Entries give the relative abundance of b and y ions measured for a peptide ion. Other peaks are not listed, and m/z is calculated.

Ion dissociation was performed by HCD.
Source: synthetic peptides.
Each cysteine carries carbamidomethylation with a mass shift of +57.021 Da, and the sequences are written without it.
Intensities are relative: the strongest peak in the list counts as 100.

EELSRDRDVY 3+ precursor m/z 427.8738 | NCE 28
182.081 [23][y1]  259.092 [1][b2]  308.158 [3][b5^2]  412.206 [8][y6^2]  455.723 [100][y7^2]
501.236 [4][b8^2]  512.265 [95][y8^2]  552.278 [1][y4]  576.786 [17][y9^2]  667.305 [3][y5]

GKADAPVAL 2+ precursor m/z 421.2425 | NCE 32
132.102 [100][y1]  186.124 [12][b2]  203.139 [59][y2]  257.161 [7][b3]  270.642 [21][b6^2]
320.177 [2][b7^2]  372.188 [13][b4]  399.260 [2][y4]  443.225 [79][b5]  540.278 [21][b6]
639.346 [53][b7]  710.383 [18][b8]

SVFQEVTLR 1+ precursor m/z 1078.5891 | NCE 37
175.119 [100][y1]  187.108 [44][b2]  288.203 [22][y2]  334.176 [37][b3]  389.251 [19][y3]
462.235 [33][b4]  488.319 [52][y4]  591.277 [54][b5]  617.362 [10][y5]  690.346 [6][b6]
745.420 [8][y6]  791.393 [4][b7]  892.489 [5][y7]

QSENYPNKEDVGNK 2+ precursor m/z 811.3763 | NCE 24
147.113 [14][y1]  216.098 [14][b2]  261.156 [9][y2]  318.177 [41][y3]  345.140 [9][b3]
417.246 [73][y4]  459.183 [18][b4]  532.273 [9][y5]  622.247 [36][b5]  639.310 [9][y11^2]
661.315 [14][y6]  703.831 [23][y12^2]  738.323 [14][b13^2]  747.347 [18][y13^2]  1000.506 [100][y9]
1205.507 [36][b10]  1277.612 [18][y11]  1304.575 [27][b11]

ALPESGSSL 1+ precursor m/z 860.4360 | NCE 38
132.102 [15][y1]  185.128 [23][b2]  219.134 [100][y2]  282.181 [13][b3]  306.166 [24][y3]
363.187 [6][y4]  411.224 [4][b4]  450.219 [37][y5]  498.256 [2][b5]  555.277 [2][b6]
579.262 [10][y6]  642.309 [1][b7]  676.315 [88][y7]  789.399 [2][y8]

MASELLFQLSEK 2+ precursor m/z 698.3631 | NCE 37
147.113 [39][y1]  203.085 [84][b2]  290.117 [38][b3]  363.187 [85][y3]  419.159 [12][b4]
476.271 [73][y4]  532.244 [7][b5]  604.330 [40][y5]  751.398 [100][y6]  864.483 [66][y7]
977.567 [37][y8]  1106.609 [9][y9]  1193.641 [24][y10]  1264.678 [9][y11]

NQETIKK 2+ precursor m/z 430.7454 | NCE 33
147.113 [79][y1]  243.109 [45][b2]  275.208 [65][y2]  309.695 [3][y5^2]  372.151 [12][b3]
373.724 [8][y6^2]  388.292 [19][y3]  473.199 [8][b4]  489.340 [51][y4]  618.382 [100][y5]
746.441 [22][y6]

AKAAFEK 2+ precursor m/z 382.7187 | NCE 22
147.113 [7][y1]  200.139 [17][b2]  271.176 [3][b3]  276.155 [4][y2]  342.214 [1][b4]
347.200 [21][y6^2]  423.224 [6][y3]  489.282 [1][b5]  494.261 [11][y4]  565.298 [100][y5]
618.325 [4][b6]  693.393 [3][y6]

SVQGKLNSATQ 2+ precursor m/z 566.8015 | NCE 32
147.076 [100][y1]  187.108 [44][b2]  248.124 [74][y2]  315.166 [14][b3]  500.283 [8][b5]
613.367 [9][b6]  727.410 [9][b7]  814.442 [7][b8]  818.437 [36][y8]  885.479 [7][b9]
946.495 [20][y9]  986.527 [14][b10]

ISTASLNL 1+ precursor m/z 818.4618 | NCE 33
201.123 [73][b2]  246.145 [100][y2]  302.171 [29][b3]  359.229 [18][y3]  373.208 [49][b4]
446.261 [14][y4]  460.240 [73][b5]  517.298 [10][y5]  573.324 [29][b6]  687.367 [25][b7]